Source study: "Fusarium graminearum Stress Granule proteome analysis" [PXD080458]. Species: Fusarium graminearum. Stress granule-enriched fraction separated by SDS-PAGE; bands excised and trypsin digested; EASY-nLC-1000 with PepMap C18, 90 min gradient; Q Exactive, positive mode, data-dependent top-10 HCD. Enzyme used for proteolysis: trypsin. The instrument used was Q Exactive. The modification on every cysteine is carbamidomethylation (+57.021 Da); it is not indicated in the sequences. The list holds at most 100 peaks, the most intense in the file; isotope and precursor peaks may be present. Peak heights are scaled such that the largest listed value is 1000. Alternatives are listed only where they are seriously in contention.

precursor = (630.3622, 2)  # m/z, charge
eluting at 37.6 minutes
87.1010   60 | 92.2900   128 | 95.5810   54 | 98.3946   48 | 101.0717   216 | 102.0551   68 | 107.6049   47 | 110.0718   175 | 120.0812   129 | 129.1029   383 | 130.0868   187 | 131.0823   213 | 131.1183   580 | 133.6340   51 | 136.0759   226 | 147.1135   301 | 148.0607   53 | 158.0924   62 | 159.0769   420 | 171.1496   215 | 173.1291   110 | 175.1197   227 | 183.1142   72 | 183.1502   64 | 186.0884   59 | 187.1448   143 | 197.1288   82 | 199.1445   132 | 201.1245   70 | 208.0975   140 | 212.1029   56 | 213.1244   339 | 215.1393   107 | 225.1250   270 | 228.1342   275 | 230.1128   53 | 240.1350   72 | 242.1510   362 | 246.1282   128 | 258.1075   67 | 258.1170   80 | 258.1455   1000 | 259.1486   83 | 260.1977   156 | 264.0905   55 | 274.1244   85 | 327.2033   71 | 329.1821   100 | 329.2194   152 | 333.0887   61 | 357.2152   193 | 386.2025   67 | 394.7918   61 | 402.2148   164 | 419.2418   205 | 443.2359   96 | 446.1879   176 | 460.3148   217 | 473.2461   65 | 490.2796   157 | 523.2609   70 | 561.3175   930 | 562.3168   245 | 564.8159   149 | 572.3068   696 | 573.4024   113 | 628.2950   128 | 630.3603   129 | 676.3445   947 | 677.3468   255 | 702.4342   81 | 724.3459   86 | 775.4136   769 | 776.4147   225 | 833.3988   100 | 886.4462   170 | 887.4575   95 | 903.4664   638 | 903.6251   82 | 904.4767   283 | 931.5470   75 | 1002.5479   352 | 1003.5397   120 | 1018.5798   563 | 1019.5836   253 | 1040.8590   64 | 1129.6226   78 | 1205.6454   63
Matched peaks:
147.1135: y1
260.1977: y2
460.3148: y4
573.4024: y5
702.4342: y6
931.5470: y8
1018.5798: y9
242.1510: b2
329.1821: b3
129.1029: y1-H2O
130.0868: y1-NH3
1129.6226: y10-NH3
564.8159: y10-H2O^2
225.1250: b2-NH3
101.0717: Imm-Q
102.0551: Imm-E
1019.5836: y9+i
Possible peptides:
1) LQSTQEISIIK (prob. 99%)
Precursor error: -2.7 ppm; Share of listed intensity explained: 20%; Bond coverage: 7 of 10; Protein's organism: Gibberella zeae; Order not fixed by the main ion series: L1-Q2, T4-Q5, S8-I9